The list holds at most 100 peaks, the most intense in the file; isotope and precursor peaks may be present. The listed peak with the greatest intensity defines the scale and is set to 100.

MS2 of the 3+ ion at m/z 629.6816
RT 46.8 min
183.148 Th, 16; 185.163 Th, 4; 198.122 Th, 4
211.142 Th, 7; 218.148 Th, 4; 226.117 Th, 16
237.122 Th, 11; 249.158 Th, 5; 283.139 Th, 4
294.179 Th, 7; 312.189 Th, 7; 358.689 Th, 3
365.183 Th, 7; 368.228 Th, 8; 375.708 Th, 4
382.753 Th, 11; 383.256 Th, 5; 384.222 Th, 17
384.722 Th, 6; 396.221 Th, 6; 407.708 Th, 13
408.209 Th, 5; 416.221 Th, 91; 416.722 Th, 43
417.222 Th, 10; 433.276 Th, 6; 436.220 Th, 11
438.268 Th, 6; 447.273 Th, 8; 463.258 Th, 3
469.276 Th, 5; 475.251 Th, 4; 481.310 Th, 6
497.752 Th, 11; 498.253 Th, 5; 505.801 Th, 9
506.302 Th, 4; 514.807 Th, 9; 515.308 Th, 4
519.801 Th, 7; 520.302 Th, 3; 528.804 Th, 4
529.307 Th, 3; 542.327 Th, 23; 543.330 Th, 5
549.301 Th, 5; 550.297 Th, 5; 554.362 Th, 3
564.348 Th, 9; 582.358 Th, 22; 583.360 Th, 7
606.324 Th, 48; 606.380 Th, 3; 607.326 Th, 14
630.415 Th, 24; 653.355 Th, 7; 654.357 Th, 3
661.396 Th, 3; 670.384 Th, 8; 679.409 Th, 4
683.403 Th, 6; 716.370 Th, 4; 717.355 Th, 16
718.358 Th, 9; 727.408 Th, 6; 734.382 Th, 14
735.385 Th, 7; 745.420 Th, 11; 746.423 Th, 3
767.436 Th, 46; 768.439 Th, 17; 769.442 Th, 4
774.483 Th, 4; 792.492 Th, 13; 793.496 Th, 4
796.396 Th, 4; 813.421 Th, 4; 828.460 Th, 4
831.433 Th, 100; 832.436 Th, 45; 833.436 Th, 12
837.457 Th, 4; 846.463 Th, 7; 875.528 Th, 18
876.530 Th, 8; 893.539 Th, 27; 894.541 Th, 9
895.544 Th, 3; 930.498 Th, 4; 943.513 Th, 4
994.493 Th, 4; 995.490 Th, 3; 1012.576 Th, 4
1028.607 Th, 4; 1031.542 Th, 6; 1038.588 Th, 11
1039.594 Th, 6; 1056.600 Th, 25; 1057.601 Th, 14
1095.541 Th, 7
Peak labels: 183.148 = internal PI-CO | 198.122 = internal PQ-CO | 211.142 = internal PI | 218.148 = y2 | 226.117 = internal PQ | 283.139 = internal PQG | 294.179 = internal LTP-H2O | 312.189 = internal LTP | 365.183 = y3 | 368.228 = b3 | 384.222 = y8-CH4SO²⁺ | 384.722 = y8-CH4SO²⁺ M+1 | 396.221 = internal PQGL | 407.708 = y8-NH3²⁺ | 408.209 = y8-NH3²⁺ M+1 | 416.221 = y8²⁺ | 416.722 = y8²⁺ M+1 | 417.222 = y8²⁺ M+2 | 436.220 = y4 | 438.268 = b8-H2O²⁺ | 447.273 = b8²⁺ | 475.251 = internal PITY | 481.310 = b4 | 497.752 = y9²⁺ | 498.253 = y9²⁺ M+1 | 519.801 = b9-H2O²⁺ | 520.302 = b9-H2O²⁺ M+1 | 528.804 = b9²⁺ | 529.307 = b9²⁺ M+1 | 542.327 = y6-CH4SO | 543.330 = y6-CH4SO M+1 | 549.301 = y5 | 554.362 = a5 | 564.348 = b5-H2O | 582.358 = b5 | 583.360 = b5 M+1 | 606.324 = y6 | 607.326 = y6 M+1 | 661.396 = b6-H2O | 670.384 = y7-CH4SO | 679.409 = b6 | 717.355 = y7-NH3 | 718.358 = y7-NH3 M+1 | 734.382 = y7 | 735.385 = y7 M+1 | 767.436 = y8-CH4SO | 768.439 = y8-CH4SO M+1 | 769.442 = y8-CH4SO M+2 | 774.483 = b7-H2O | 792.492 = b7 | 793.496 = b7 M+1 | 831.433 = y8 | 832.436 = y8 M+1 | 833.436 = y8 M+2 | 875.528 = b8-H2O | 876.530 = b8-H2O M+1 | 893.539 = b8 | 894.541 = b8 M+1 | 895.544 = b8 M+2 | 930.498 = y9-CH4SO | 994.493 = y9 | 995.490 = y9 M+1 | 1028.607 = a9 | 1031.542 = y10-CH4SO | 1038.588 = b9-H2O | 1039.594 = b9-H2O M+1 | 1056.600 = b9 | 1057.601 = b9 M+1 | 1095.541 = y10
Interpretation: [Glu->pyro-Glu]-EKKLTPITYPQGLAM[Oxidation]AK - 60%
Precursor neutral mass: 1886.023 Da

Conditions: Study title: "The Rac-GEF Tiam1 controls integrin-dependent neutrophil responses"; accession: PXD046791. In terms of species, the sample is from Mus musculus. Sample details: material: neutrophils; treatment: fMLP; bait GST-Rac1-G15A; extract: GST-Rac1-G15A pull-down, high-pH reversed-phase fractions. The protease here was trypsin. Fragmentation: HCD; instrument: Orbitrap Fusion Lumos.